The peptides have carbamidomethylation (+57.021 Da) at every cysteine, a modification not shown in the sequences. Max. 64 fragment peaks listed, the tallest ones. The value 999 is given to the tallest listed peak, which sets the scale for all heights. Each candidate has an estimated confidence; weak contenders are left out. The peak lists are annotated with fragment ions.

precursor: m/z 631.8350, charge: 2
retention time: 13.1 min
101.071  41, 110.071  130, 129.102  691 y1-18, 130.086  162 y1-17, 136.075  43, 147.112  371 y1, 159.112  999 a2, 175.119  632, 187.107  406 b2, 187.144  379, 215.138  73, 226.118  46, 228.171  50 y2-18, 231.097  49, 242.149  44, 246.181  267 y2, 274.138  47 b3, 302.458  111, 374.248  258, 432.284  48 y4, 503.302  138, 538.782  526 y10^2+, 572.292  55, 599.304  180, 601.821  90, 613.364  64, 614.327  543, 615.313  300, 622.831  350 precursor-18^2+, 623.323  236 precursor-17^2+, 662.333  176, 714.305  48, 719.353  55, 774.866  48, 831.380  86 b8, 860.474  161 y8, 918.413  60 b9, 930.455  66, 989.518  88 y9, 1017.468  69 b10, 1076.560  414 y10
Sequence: SVSEDKNASVVK (confidence 99%)
PTMs: none; Calculated mass: 1261.6514 Da; Precursor error: +3.2 ppm; Share of listed intensity explained: 59%; Bonds covered: 7 of 11; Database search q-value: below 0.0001; Species: Nasonia vitripennis; Observed mass: 1261.655 Da

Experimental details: The sample originates from Nasonia vitripennis. For digestion, trypsin was used. The mass spectrometer was Q Exactive HF.